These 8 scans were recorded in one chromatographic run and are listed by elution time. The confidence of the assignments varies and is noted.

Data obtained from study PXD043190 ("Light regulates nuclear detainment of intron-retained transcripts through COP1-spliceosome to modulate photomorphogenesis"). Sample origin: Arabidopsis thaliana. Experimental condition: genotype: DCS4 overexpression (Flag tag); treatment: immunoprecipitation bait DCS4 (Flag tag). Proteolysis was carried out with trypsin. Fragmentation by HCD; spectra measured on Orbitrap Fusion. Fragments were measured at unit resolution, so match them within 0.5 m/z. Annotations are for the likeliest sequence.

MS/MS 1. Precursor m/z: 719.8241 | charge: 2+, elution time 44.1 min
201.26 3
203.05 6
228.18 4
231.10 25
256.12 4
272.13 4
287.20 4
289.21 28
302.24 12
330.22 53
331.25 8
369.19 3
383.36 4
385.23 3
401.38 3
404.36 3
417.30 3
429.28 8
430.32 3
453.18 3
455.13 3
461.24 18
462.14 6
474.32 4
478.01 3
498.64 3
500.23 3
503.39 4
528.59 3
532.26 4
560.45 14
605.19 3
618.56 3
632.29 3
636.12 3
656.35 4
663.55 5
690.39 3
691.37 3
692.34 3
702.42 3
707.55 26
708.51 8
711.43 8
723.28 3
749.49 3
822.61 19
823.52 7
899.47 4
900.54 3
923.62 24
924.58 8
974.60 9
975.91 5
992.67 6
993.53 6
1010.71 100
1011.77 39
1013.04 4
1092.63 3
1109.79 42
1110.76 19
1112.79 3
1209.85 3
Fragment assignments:
289.21: y2 +NR
404.36: y3 +D
461.24: y4 +G
560.45: y5 +V
707.55: y6 +F
822.61: y7 +D
923.62: y8 +T
1010.71: y9 +S
1109.79: y10 +V
231.10: b2 +DD
330.22: b3 +V
429.28: b4 +V
690.39: y6-NH3
992.67: y9-H2O
993.53: y9-NH3
1092.63: y10-NH3
302.24: a3
401.38: a4
430.32: b4 iso1
462.14: y4 iso1
708.51: y6 iso1
823.52: y7 iso1
924.58: y8 iso1
1011.77: y9 iso1
1110.76: y10 iso1
Sequence: DDVVSTDFVGDNR - 99%
Elemental formula: C59H91N17O25
Calculated mass: 1437.6372 Da

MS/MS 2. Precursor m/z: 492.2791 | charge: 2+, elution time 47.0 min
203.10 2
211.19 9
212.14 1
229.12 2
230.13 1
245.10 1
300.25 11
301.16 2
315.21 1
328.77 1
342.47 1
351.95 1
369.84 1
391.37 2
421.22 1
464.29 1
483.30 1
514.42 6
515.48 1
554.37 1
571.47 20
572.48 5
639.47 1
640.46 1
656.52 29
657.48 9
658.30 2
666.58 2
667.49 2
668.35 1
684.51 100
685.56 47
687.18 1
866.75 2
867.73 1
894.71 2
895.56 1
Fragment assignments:
684.51: y6
571.47: b5
211.19: b2-H2O
656.52: a6
300.25: b3 or y3
572.48: b5 iso1
685.56: y6 iso1
Sequence: DIADRLLPA - 60%; or DIADRLPLA - 15%

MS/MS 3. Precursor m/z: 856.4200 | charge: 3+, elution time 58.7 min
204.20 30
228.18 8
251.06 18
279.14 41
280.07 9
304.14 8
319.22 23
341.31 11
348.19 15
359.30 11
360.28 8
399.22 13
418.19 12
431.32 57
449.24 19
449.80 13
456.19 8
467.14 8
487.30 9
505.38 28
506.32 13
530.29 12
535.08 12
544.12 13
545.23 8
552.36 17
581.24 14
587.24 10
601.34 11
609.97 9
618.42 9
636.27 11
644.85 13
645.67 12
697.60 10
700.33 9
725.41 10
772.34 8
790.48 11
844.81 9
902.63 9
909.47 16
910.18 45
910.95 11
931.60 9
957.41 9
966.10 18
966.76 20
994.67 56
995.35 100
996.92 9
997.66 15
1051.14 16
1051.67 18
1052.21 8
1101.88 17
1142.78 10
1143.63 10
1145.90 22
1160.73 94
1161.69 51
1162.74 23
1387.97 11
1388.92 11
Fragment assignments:
204.20: y2 +GK
319.22: y3 +D
418.19: y4 +V
505.38: y5 +S
618.42: y6 +I
790.48: y8 +TA
1160.73: y12
644.85: y13++ +K
909.47: y18++
966.10: y19++ +I
994.67: y20++ +G
1051.14: y21++ +L
1101.88: y22++ +T
279.14: b2 +YD
467.14: b4 +ST
487.30: y5-H2O
601.34: y6-NH3
1143.63: y12-NH3
348.19: b3-H2O
251.06: a2
552.36: a5
449.24: b4-H2O or b8++
1161.69: y12 iso1
Sequence: YDSTLGIFDAD(-18.01)VKPSGETAISVDGK - 70%; or YDSTLGIFD(-18.01)ADVKPSGETAISVDGK - 5%

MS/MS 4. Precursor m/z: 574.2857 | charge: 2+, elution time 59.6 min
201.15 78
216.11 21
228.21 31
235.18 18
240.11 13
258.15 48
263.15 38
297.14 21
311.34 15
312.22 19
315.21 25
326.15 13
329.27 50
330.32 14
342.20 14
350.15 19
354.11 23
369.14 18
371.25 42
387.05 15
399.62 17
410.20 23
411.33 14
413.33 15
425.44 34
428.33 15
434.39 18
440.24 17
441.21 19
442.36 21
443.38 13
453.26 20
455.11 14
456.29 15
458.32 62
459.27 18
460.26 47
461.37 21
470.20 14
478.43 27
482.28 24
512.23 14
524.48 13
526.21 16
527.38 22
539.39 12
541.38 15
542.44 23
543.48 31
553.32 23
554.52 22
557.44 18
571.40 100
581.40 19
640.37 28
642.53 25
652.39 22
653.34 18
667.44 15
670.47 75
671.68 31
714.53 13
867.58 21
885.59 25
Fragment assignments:
263.15: y2 +LM
350.15: y3 +S
478.43: y4 +Q
201.15: b2 +AE
329.27: b3 +Q
458.32: b4 +E
571.40: b5 +L
670.47: b6 +V
885.59: b8 +QS
311.34: b3-H2O
312.22: b3-NH3
440.24: b4-H2O
441.21: b4-NH3
867.58: b8-H2O
459.27: b4 iso1
Sequence: AEQELVQSLM - 99%
Elemental formula: C48H82N12O18S
Calculated mass: 1146.5591 Da

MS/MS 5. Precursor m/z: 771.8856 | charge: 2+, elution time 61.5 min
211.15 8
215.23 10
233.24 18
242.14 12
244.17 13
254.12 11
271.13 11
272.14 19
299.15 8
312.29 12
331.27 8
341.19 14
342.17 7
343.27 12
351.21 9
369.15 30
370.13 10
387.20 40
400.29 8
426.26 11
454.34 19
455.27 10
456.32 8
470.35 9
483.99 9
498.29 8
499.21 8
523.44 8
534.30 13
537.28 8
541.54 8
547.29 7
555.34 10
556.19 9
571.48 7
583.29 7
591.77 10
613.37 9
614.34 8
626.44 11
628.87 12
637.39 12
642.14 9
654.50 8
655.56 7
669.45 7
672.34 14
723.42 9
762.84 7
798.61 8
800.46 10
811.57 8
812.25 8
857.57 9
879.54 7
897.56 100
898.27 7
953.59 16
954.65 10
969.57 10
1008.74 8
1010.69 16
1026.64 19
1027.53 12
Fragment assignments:
233.24: y2 +LT
244.17: b3 +AGD
341.19: b4 +P
454.34: b5 +I
555.34: b6 +T
626.44: b7 +A
969.57: b10 +DDL
1026.64: b11 +G
215.23: y2-H2O
343.27: y4-H2O
400.29: y5-H2O
669.45: y8-H2O
537.28: b6-H2O
723.42: b8-H2O
426.26: a5
1027.53: b11 iso1
Sequence: AGDPITADDLGVGGALT - 99%
Elemental formula: C65H107N17O26
Calculated mass: 1541.7573 Da

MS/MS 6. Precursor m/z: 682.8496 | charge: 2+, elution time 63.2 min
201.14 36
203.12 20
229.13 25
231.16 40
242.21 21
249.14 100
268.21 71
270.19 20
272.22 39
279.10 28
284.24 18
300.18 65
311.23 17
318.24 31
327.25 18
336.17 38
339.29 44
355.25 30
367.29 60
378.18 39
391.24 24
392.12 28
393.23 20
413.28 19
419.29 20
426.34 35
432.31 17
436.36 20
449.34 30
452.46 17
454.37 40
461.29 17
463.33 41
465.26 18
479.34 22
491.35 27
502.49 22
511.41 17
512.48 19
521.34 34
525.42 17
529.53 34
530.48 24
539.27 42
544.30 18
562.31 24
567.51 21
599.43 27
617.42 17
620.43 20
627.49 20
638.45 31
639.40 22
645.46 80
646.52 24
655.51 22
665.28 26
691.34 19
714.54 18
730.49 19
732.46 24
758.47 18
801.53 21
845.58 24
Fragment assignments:
249.14: y2 +TE
336.17: y3 +S
449.34: y4 +I
272.22: b3 +ALS
426.34: b5 +PG
539.27: b6 +L
638.45: b7 +V
801.53: b8 +Y
521.34: b6-H2O
620.43: b7-H2O
Sequence: ALSPGLVYDISTE - 99%
Elemental formula: C61H97N13O22
Calculated mass: 1363.6871 Da

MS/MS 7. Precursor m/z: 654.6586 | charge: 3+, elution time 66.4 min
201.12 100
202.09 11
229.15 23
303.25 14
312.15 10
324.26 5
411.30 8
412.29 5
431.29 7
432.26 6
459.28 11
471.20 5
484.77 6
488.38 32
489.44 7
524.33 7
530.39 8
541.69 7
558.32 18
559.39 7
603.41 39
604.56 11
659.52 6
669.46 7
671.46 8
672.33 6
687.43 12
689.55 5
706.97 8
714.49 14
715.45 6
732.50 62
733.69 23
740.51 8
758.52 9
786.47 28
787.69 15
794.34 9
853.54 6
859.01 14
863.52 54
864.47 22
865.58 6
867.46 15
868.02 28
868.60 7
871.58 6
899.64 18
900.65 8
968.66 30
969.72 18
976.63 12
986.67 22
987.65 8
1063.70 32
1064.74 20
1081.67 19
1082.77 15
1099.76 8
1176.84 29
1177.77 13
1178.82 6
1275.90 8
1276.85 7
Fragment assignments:
303.25: y3 +GVK
431.29: y4 +Q
488.38: y5 +G
603.41: y6 +N(+0.98)
732.50: y7 +E
863.52: y8 +M
976.63: y9 +L
1063.70: y10 +S
1176.84: y11 +L
1275.90: y12 +V
706.97: y13++ +H
794.34: y15++ +SS
867.46: y16++ +F
229.15: b2 +DL
687.43: b6
786.47: b7 +V
899.64: b8 +L
986.67: b9 +S
1099.76: b10 +L
714.49: y7-H2O
669.46: b6-H2O
968.66: b9-H2O
1081.67: b10-H2O
671.46: b12-H2O++
201.12: a2
659.52: a6
871.58: a8
489.44: y5 iso1
604.56: y6 iso1
733.69: y7 iso1
864.47: y8 iso1
900.65: b8 iso1
969.72: b9-H2O iso1
987.65: b9 iso1
1064.74: y10 iso1
1082.77: b10-H2O iso1
1177.77: y11 iso1
1276.85: y12 iso1
Sequence: DLFSSHVLSLMEN(+0.98)GQGVK - 95%
Elemental formula: C85H136N22O29S
Calculated mass: 1960.9564 Da

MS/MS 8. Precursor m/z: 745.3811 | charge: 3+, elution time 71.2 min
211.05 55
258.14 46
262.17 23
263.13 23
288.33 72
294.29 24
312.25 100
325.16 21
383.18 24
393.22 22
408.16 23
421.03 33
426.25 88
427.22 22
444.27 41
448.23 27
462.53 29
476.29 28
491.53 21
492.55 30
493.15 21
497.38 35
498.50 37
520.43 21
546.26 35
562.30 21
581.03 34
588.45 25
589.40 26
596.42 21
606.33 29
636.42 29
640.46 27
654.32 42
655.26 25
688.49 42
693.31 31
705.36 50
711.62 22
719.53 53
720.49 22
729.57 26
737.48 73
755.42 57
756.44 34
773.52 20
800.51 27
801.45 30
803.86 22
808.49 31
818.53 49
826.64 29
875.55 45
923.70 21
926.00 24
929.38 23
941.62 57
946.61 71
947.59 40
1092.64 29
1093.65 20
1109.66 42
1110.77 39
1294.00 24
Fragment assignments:
288.33: y3 +TPA
498.50: y5 +PL
941.62: y10
258.14: b3 +AGE
520.43: b5 +YV
705.36: b7 +NA
875.55: b9 +IG
946.61: b10 +A
1109.66: b11 +Y
826.64: y9-H2O
923.70: y10-H2O
800.51: b8-H2O
801.45: b8-NH3
1092.64: b11-NH3
818.53: b8 or b17++
947.59: b10 iso1
1093.65: b11-NH3 iso1
Sequence: AGEYVNAIGAYLAPSGTTPLTPA - 99%
Elemental formula: C101H156N24O33
Calculated mass: 2233.1267 Da